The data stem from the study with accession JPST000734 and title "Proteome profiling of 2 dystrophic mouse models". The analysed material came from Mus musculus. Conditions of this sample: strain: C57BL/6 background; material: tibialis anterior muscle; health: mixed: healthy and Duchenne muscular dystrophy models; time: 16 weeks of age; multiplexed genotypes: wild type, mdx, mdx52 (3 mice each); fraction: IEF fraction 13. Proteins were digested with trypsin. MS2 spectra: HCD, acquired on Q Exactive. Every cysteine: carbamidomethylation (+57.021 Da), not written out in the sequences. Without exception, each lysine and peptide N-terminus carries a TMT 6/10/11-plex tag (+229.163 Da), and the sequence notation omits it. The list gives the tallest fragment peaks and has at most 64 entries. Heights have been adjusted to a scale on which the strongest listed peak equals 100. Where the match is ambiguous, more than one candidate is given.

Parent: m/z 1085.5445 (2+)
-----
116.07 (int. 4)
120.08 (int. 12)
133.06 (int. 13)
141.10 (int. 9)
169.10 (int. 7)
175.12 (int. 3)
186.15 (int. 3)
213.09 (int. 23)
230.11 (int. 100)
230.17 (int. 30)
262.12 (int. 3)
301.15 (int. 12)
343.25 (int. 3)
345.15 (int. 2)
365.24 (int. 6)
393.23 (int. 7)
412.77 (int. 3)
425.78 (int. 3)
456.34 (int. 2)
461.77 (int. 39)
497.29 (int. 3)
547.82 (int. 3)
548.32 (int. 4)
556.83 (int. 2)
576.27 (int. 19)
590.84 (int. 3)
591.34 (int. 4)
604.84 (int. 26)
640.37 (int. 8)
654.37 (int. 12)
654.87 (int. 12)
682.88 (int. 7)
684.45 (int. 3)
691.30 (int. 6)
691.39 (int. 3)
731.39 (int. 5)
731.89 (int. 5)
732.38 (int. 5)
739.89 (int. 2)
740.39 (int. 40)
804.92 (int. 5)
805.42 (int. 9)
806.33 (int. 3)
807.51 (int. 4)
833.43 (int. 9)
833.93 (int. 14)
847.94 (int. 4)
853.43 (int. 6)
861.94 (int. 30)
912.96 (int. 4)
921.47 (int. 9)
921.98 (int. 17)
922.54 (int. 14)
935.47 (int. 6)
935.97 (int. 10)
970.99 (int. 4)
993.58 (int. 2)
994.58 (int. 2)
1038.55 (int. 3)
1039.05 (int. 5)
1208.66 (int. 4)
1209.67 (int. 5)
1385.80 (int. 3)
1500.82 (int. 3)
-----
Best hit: YGKDATNVGDEGGFAPN (confidence 99%)
Modifications: only the fixed ones; Calculated mass: 2169.0744 Da; Explained intensity: 70%; Cleavages seen: 14 of 16; Observed mass: 2169.074 Da
Ion assignments: 133.06 y1 +N, 230.11 y2 +P, 301.15 y3 +A, 691.30 y7, 806.33 y8 +D, 393.23 b1 +Y, 807.51 b3 +GK, 922.54 b4 +D, 993.58 b5 +A, 1208.66 b7 +TN, 654.37 b8++ +V, 682.88 b9++ +G, 740.39 b10++ +D, 804.92 b11++ +E, 833.43 b12++ +G, 861.94 b13++ +G, 935.47 b14++ +F, 970.99 b15++ +A, 213.09 y2-NH3, 731.39 b10-H2O++, 731.89 b10-NH3++, 853.43 b13-NH3++, 365.24 a1, 141.10 internal AP-CO, 169.10 internal AP, 262.12 internal GGF, 120.08 imm(F), 230.17 whole tag, 654.87 b8++ 13C, 732.38 b10-NH3++ 13C, 805.42 b11++ 13C, 833.93 b12++ 13C, 935.97 b14++ 13C, 994.58 b5 13C, 1209.67 b7 13C